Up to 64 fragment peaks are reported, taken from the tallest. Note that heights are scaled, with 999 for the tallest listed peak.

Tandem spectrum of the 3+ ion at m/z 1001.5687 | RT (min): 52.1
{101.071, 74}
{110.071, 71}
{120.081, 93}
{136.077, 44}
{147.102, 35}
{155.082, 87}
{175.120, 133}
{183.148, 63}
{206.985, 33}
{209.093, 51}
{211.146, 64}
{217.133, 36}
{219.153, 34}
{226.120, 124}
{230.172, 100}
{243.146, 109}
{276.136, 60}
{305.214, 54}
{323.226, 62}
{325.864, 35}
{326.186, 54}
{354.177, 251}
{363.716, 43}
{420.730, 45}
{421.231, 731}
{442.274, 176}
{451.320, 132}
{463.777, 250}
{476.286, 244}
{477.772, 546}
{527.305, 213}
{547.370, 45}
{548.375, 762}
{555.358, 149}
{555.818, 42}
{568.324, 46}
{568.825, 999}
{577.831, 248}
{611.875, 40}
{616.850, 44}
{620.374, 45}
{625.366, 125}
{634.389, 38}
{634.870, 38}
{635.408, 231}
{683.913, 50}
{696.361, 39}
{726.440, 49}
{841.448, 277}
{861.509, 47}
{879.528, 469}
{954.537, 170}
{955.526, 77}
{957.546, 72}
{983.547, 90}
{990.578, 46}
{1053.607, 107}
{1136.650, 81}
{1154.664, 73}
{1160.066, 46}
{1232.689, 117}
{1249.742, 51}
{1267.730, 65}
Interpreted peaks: {"y1+": 451.320, "y2+": 548.375, "y3+": 635.408, "y5+": 879.528, "y8++": 568.324, "y9+": 1232.689, "y9++": 616.850, "b1+": 442.274, "b2+": 555.358, "b4++": 363.716, "b5+": 841.448, "b5++": 421.231, "b6+": 954.537, "b6++": 477.772, "b7+": 1053.607, "b7++": 527.305, "b8+": 1154.664, "b8++": 577.831, "b9+": 1267.730, "b10++": 683.913, "y5-H2O+": 861.509, "y6-NH3+": 990.578, "b8-H2O+": 1136.650, "b8-H2O++": 568.825, "b9-H2O+": 1249.742, "b9-H2O++": 625.366, "int(PG)": 155.082, "int(QP)": 226.120, "int(FQ)": 276.136, "int(PGAQ)": 354.177, "imm. Q": 101.071, "imm. H": 110.071, "imm. F": 120.081, "intact tag": 305.214}
Peptide: [TMTpro]-HIGNDIVTIVFQEPGAQPFSPK[TMTpro]
Posterior probability: 90%
PTMs: a TMTpro tag on the N-terminus and a TMTpro tag on K22 | Molecular formula: C126[13C]14H218N30[15N]4O38 | Precursor mass error: +10.7 ppm | Intensity explained: 77% | Cleavages seen: 15 of 21 | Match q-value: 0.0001 | From protein: Signal-induced proliferation-associated 1-like protein 1 (Sipa1l1, Q8C0T5) | Location: 705-726 | Protein's organism: Mus musculus | Order taken from the database: G3-N4, F11-E13, G15-Q17, P18-F19

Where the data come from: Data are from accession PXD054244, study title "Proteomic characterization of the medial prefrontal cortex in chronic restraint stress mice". Source organism: Mus musculus. Conditions of this sample: material: medial prefrontal cortex. The proteins underwent trypsin digestion. Source instrument: Orbitrap Fusion Lumos.